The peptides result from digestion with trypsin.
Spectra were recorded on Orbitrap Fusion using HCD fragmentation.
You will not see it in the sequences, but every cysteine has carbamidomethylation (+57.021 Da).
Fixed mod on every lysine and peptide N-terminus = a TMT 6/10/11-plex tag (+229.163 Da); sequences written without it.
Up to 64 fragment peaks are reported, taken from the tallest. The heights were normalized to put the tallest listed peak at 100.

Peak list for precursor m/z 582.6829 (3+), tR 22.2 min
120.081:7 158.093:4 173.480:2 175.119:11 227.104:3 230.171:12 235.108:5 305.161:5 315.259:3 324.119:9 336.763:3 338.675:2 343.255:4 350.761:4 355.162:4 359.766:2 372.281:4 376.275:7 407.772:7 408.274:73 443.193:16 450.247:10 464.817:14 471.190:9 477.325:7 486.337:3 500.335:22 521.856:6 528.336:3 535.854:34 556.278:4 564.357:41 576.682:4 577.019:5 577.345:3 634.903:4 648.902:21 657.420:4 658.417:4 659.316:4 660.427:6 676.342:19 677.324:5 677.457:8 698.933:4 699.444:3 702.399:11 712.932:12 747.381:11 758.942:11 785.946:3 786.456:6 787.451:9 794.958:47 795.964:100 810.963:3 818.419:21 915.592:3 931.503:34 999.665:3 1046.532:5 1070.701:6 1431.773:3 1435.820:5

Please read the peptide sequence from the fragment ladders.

For precursor m/z 582.6829 and charge 3+: neutral mass 1745.027 Da.

The y ions, taken from the C-terminus, build up from water plus a proton (19.018):
y1 175.119: +156.101 = R
y3 450.247: +275.128 = a gap that fits F + Q (order open)
y5 676.342: +226.095 = a gap that fits E + P (order open)
y6 747.381: +71.039 = A
y7 818.419: +71.038 = A
y8 931.503: +113.084 = L/I
y9 1046.532: +115.029 = D
MH+ minus the last y ion: 699.50 = a gap that fits K(+229.16) + L/I, after taking off the terminal +229.16 (order open)

Series: b; read from: N-terminus; start: a proton (1.007):
b1 343.255: +342.248 = L/I with the terminal +229.16
b? 999.665: +656.410 = a gap (residues unknown)
b? 1070.701: +71.036 = A

Across the two ladders, b 343.255 to the complement of y 1046.532: 357.25 = K(+229.16)

What the steps support is LKDLAA[226.095][275.128]R; they leave the rest open. I and L are not distinguished.

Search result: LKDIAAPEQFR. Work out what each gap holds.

PE weighs 226.095, for the gap of 226.095.
QF weighs 275.127, for the gap of 275.128.
Its calculated mass is 1745.024 Da, and the precursor gives 1745.027.

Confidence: 0.99
Labelled peaks: 120.081 imm(F) | 158.093 y1-NH3 | 175.119 y1 | 227.104 int. PE | 230.171 intact tag | 305.161 y2-NH3 | 315.259 a1 | 338.675 y5^2+ | 343.255 b1 | 350.761 b2^2+ | 355.162 int. PEQ | 408.274 b3^2+ | 450.247 y3 | 464.817 b4^2+ | 500.335 b5^2+ | 535.854 b6^2+ | 576.682 p-H2O^3+ | 577.019 p-H2O^3+ 13C | 648.902 b8^2+ | 657.420 int. KDIA | 659.316 y5-NH3 | 676.342 y5 | 702.399 y10^2+ | 712.932 b9^2+ | 747.381 y6 | 818.419 y7 | 931.503 y8 | 999.665 b5 | 1046.532 y9 | 1070.701 b6